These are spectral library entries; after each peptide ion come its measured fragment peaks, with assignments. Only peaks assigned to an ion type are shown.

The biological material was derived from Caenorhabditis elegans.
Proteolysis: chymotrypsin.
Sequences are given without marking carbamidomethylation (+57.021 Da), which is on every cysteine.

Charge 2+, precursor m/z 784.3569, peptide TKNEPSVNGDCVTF
(133.043 26) C(cam) immonium
(157.097 8) int(PS-CO)
(166.086 74) y1
(172.072 12) int(NG)
(173.129 9) int(VT-CO)
(185.092 20) int(PS)
(201.123 16) int(VT)
(212.139 9) b2-H2O
(216.098 7) int(NE-CO)
(226.082 10) int(NE-H2O)
(230.150 29) b2
(232.112 19) int(CV-CO)
(244.093 17) int(NE)
(249.124 26) y2-H2O
(260.106 12) int(CV)
(266.150 19) int(PSV-H2O)
(267.134 100) y2
(276.065 11) int(DC)
(284.161 13) int(PSV)
(287.099 19) int(NGD)
(326.182 8) b3-H2O
(333.087 17) int(GDC)
(341.146 19) int(NEP)
(343.144 9) int(CVT-H2O)
(344.193 19) b3
(361.155 9) int(CVT)
(372.189 7) int(KNE)
(398.204 15) int(PSVN)
(432.157 8) int(GDCV)
(447.129 18) int(NGDC)
(455.226 12) b4-H2O
(473.236 41) b4
(570.253 35) int(PSVNGD)
(657.321 11) b6
(728.395 9) a7
(738.379 8) b7-H2O
(756.389 31) b7
(870.436 11) b8
(1025.457 8) b10-NH3
(1042.482 17) b10
(1095.483 10) y10
(1202.511 18) b11
(1301.580 7) b12
Reliability: high, 99%

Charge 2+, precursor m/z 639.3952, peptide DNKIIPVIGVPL
(169.134 3) int(PV-CO)
(197.129 4) int(PV)
(229.155 100) y2
(310.212 4) y3-H2O
(340.162 2) b3-H2O
(341.201 2) b6++
(355.270 1) int(KII)
(358.173 6) b3
(367.235 7) y4-H2O
(443.262 1) a4
(453.246 6) b4-H2O
(466.303 8) int(PVIGV)
(469.313 1) int(NKII)
(471.257 16) b4
(556.345 2) a5
(584.341 12) b5
(752.470 2) a7
(780.462 8) b7
(893.548 1) b8
(950.568 5) b9
(1049.636 4) b10
Reliability: high, 99%

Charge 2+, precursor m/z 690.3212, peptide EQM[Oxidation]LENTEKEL
(132.102 6) y1
(216.098 10) int(NT)
(233.132 8) int(M[Oxidation]L-CO)
(240.098 44) b2-H2O
(240.134 28) int(EK-H2O)
(243.134 31) y2-H2O
(244.093 7) int(EN)
(258.108 17) b2
(258.145 8) int(EK)
(261.127 7) int(M[Oxidation]L)
(327.130 12) int(ENT-H2O)
(341.145 4) b3-CH4SO
(341.182 4) int(TEK-H2O)
(345.141 9) int(ENT)
(359.192 5) int(TEK)
(372.159 4) int(M[Oxidation]LE-H2O)
(387.133 100) b3-H2O
(387.188 6) int(EKE)
(389.239 26) y3
(390.169 8) int(M[Oxidation]LE)
(405.144 8) b3
(474.184 5) int(ENTE)
(488.236 6) int(TEKE)
(500.218 9) b4-H2O
(500.272 4) y4-H2O
(518.282 6) y4
(619.330 6) y5
(629.260 6) b5-H2O
(715.362 5) y6-H2O
(733.373 10) y6
(844.403 15) y7-H2O
(862.414 11) y7
(975.496 9) y8
(1058.535 6) y9-CH4SO
(1122.530 6) y9
Reliability: high, 99%

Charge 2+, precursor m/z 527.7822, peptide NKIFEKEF
(102.055 11) E immonium
(120.081 63) F immonium
(166.087 73) y1
(225.135 21) b2-H2O
(226.119 100) b2-NH3
(243.146 74) b2
(277.119 87) y2-H2O
(338.219 22) b3-H2O
(356.230 63) b3
(369.177 18) int(EKE-H2O)
(387.189 18) int(EKE)
(390.203 22) int(IFE)
(405.213 35) y3-H2O
(423.224 73) y3
(503.297 16) b4
(518.298 14) int(KIFE)
(534.256 80) y4-H2O
(552.266 31) y4
(632.341 11) b5
(699.334 50) y5
(812.418 30) y6
(872.454 16) b7-NH3
(940.515 12) y7
Reliability: high, 99%

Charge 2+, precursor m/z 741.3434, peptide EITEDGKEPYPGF
(136.076 6) Y immonium
(155.081 27) int(PG)
(166.086 8) y1
(186.124 13) int(GK)
(203.103 8) int(TE-CO)
(213.087 3) int(TE-H2O)
(215.139 58) a2
(223.108 7) y2
(225.123 6) b2-H2O
(231.098 9) int(TE)
(233.129 3) int(PY-CO)
(243.134 11) b2
(261.123 3) int(PY)
(301.151 5) int(DGK)
(320.161 100) y3
(326.171 12) b3-H2O
(346.125 8) int(TED)
(430.193 6) int(EDGK)
(483.224 5) y4
(518.261 5) int(KEPY)
(580.277 10) y5
(884.399 17) b8-H2O
(894.437 5) y8
(902.406 12) b8
(981.454 4) b9-H2O
(1009.464 9) y9
(1134.536 3) a10
(1144.511 5) b10-H2O
(1162.528 6) b10
Reliability: high, 99%